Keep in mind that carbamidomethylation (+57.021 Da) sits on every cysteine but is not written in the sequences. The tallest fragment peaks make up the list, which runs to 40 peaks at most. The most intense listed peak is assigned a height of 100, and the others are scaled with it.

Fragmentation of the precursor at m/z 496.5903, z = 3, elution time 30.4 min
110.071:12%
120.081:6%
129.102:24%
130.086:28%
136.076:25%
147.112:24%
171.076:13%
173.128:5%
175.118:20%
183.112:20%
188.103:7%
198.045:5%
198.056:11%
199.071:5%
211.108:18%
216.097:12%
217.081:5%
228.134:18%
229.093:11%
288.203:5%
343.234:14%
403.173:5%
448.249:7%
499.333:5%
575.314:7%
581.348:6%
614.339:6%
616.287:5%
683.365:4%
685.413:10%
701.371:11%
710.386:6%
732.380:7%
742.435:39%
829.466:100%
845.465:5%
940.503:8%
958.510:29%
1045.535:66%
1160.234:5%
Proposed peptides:
  LNNTSESGWRPVK, probability 99%
Molecular formula: C64H102N20O21
Calculated mass: 1486.7528 Da
Mass error: -2.5 ppm
Backbone bonds with an ion: 9 of 12
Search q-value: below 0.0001
Protein: PDZ domain-containing protein (A0A3Q0KKX8)
Order not fixed by the main ion series: L1-N2, N3-T4, P11-V12
Marked peaks:
829.47: y7
1045.54: y9
742.44: y6
958.51: y8
130.09: y1-NH3
147.11: y1
129.10: y1-H2O
211.11: b2-NH3
228.13: b2
343.23: y3
216.10: internal NT
229.09: internal NN
685.41: y5
940.50: y8-H2O
188.10: internal NT-CO
499.33: y4
217.08: internal SE
199.07: internal SE-H2O

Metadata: Sample from Schistosoma mansoni. Experimental condition: material: esophageal fragment of adult worm; time: adult, 45 days after mouse infection. The proteins were cleaved with trypsin. Note that the instrument was Q Exactive HF.